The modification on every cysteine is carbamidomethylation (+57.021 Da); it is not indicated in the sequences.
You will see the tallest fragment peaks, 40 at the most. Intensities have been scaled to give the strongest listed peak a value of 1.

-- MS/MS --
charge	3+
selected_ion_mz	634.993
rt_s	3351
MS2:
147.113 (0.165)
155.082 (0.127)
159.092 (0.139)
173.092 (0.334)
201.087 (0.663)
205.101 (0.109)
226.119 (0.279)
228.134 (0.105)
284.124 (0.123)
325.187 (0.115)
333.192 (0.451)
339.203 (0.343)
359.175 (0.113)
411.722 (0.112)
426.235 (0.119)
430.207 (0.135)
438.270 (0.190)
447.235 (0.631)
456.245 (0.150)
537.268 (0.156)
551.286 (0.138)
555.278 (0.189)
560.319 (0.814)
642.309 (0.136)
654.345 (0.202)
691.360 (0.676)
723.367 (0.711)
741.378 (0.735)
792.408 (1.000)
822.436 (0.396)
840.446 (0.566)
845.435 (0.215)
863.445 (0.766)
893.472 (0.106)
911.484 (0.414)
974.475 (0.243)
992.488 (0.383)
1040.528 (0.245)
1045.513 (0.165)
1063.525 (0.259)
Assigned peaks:
| m/z | ion |
|---|---|
| 147.113 | y1 |
| 333.192 | y2 |
| 447.235 | y3 |
| 560.319 | y4 |
| 691.360 | y5 |
| 792.408 | y6 |
| 863.445 | y7 |
| 992.488 | y8 |
| 1063.525 | y9 |
| 325.187 | b3 |
| 438.270 | b4 |
| 654.345 | b6 |
| 741.378 | b7 |
| 840.446 | b8 |
| 911.484 | b9 |
| 1040.528 | b10 |
| 430.207 | y3-NH3 |
| 845.435 | y7-H2O |
| 974.475 | y8-H2O |
| 1045.513 | y9-H2O |
| 723.367 | b7-H2O |
| 822.436 | b8-H2O |
| 893.472 | b9-H2O |
| 155.082 | int AT-H2O |
| 173.092 | int AT |
| 201.087 | int AE |
| 226.119 | int PQ |
| 228.134 | int LN |
| 339.203 | int PQL |
| 359.175 | int MLN |
| 426.235 | int PQLS |
| 555.278 | int PQLSE |
| 642.309 | int PQLSES |
| 159.092 | immonium W |
Sequence: VPQLSESVAEATMLNWK
Probability correct: 0.90
Competing matches: PVQLSESVAEATMLNWK, probability 0.10
The order of two neighbouring residues is in doubt.
Modified residues: none
Molecular formula: C84H135N21O27S
Matched intensity: 94%
Bond coverage: 13 of 16
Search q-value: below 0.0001
Source protein: Dihydrolipoyllysine-residue succinyltransferase component of 2-oxoglutarate dehydrogenase complex (sucB, P52993)
Measured neutral mass: 1901.957 Da
Stretches of unproven order: V1-Q3, S5-E6

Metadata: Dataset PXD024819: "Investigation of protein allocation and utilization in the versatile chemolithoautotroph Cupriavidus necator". The sample was prepared from Cupriavidus necator H16. The sample: strain: H16 (DSM 428); genome: GCA_000009285.2; material: whole cells; setting: chemostat steady state; medium: minimal medium, ammonium limitation (fructose carbon source); dilution rate: 0.25 per hour. Proteins were subjected to digestion with trypsin. The peptide ions were fragmented by HCD; the mass spectrometer was Q Exactive HF.